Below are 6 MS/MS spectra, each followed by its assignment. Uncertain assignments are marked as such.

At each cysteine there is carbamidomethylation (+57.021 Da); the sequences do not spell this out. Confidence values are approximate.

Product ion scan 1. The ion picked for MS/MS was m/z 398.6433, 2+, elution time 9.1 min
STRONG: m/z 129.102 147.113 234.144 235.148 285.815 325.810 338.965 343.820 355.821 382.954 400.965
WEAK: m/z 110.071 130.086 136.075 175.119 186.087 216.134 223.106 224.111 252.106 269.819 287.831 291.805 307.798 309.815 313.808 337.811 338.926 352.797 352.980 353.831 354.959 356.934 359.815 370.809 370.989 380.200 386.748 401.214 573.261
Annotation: no assignments
Plausible peptides: no peptide assigned

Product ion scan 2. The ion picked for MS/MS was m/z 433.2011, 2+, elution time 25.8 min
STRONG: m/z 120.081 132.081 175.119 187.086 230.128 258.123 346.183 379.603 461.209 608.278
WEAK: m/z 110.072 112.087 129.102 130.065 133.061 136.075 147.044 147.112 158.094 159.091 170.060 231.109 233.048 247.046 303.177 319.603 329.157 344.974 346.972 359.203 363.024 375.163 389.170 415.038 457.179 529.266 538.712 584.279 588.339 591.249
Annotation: 175.119 -> y1; 346.183 -> y3; 461.209 -> y4; 231.109 -> y4²⁺; 608.278 -> y5; 258.123 -> b2; 158.094 -> y1-NH3; 329.157 -> y3-NH3; 591.249 -> y5-NH3; 389.170 -> y6-NH3²⁺; 230.128 -> a2; 112.087 -> imm R-NH3; 120.081 -> imm F; 159.091 -> imm W
Plausible peptides:
1. AWFDGNR	moderate, 70%
2. something unlisted	very low, 30%

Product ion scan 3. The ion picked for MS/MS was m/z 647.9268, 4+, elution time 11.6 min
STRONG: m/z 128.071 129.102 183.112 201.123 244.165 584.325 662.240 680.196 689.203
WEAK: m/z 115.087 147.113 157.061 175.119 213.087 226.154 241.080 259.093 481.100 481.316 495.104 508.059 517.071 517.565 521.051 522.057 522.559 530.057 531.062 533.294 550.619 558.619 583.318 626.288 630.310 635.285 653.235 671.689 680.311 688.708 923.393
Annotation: no assignments
Plausible peptides: no peptide assigned

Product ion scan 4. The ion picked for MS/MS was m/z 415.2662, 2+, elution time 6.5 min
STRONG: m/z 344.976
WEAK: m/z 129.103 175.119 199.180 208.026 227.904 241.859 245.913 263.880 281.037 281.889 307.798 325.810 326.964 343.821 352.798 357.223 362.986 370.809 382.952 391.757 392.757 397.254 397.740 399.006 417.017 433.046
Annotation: no assignments
Plausible peptides: unassigned

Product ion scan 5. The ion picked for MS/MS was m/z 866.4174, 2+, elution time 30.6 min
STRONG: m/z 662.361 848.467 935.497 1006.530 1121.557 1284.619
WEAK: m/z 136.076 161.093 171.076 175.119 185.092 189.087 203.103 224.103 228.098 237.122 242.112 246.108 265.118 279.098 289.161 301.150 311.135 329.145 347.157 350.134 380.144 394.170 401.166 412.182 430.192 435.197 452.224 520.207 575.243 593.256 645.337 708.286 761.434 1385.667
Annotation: no assignments
Plausible peptides: none found

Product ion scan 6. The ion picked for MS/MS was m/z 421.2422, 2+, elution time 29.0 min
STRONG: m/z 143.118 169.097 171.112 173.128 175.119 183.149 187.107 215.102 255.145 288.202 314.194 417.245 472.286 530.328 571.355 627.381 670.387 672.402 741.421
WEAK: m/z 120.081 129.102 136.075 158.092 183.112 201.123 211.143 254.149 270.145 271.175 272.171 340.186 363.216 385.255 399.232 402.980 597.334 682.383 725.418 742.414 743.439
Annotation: 175.119 -> y1; 288.202 -> y2; 417.245 -> y3; 530.328 -> y4; 627.381 -> y5; 314.194 -> y5²⁺; 742.414 -> y6; 215.102 -> b2; 158.092 -> y1-NH3; 271.175 -> y2-NH3; 399.232 -> y3-H2O; 187.107 -> a2; 183.149 -> PI-CO internal; 211.143 -> PI internal; 340.186 -> PIE internal
Plausible peptides:
1. VDPIELR	very high, 98%

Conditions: Enzyme: trypsin. How were the spectra acquired? On Q Exactive, using HCD.